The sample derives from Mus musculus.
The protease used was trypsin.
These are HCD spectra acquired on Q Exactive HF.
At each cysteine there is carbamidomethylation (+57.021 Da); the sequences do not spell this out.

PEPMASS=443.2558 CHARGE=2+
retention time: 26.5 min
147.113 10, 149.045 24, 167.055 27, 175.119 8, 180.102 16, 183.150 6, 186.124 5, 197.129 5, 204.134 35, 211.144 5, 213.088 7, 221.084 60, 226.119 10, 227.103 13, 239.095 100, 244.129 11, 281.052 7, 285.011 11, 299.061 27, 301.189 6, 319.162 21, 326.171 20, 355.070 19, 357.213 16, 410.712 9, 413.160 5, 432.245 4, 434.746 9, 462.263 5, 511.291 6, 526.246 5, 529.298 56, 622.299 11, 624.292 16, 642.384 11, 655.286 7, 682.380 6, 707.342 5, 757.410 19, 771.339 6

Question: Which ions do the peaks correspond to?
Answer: 147.11 [y1], 186.12 [y2-H2O], 204.13 [y2], 226.12 [b2-H2O], 227.10 [b2-NH3], 244.13 [b2], 319.16 [y3], 326.17 [int(DIP)], 357.21 [b3], 432.25 [y4], 434.75 [p-NH3++], 511.29 [y5-H2O], 529.30 [y5], 642.38 [y6], 682.38 [b6], 757.41 [y7]

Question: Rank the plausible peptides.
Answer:
1. KDIPIDGK, 0.99

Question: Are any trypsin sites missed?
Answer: 1, C-terminal to K1.